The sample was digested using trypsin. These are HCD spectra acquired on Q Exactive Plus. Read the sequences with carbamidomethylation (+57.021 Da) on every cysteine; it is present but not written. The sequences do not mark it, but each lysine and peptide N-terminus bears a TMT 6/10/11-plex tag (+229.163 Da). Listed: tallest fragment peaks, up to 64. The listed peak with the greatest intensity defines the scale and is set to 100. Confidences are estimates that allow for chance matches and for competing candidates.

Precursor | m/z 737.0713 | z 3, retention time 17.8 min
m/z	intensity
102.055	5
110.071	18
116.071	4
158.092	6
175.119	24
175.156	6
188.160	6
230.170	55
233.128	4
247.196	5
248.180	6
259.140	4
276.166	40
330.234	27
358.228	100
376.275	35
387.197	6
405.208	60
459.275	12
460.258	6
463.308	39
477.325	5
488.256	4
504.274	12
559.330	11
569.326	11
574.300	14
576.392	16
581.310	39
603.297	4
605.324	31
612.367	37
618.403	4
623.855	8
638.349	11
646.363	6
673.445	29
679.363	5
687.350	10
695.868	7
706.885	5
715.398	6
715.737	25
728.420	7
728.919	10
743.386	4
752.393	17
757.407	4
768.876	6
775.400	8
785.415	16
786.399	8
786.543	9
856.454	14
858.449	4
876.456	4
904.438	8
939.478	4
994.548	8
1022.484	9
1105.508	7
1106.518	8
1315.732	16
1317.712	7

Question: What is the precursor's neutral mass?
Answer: First m/z − 1.00728, then × 3: 2208.192 Da.

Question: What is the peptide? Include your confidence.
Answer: TKNDEDIM(ox)DPISK
Conf.: high

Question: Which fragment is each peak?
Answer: 102.06 [immonium E]; 230.17 [intact tag]; 376.28 [y(1)]; 459.28 [b(4)++]; 463.31 [y(2)]; 576.39 [y(3)]; 581.31 [b(6)++]; 673.45 [y(4)]; 715.74 [parent-CH4SO+++]; 768.88 [b(9)++]

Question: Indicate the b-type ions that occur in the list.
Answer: b4, b6 and b9.

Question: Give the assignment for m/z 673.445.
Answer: The signal at m/z 673.445 is annotated y(4): the last 4 residues (PISK), charge 1+.

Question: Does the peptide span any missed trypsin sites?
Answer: Yes, 1; the enzyme did not cut after K2.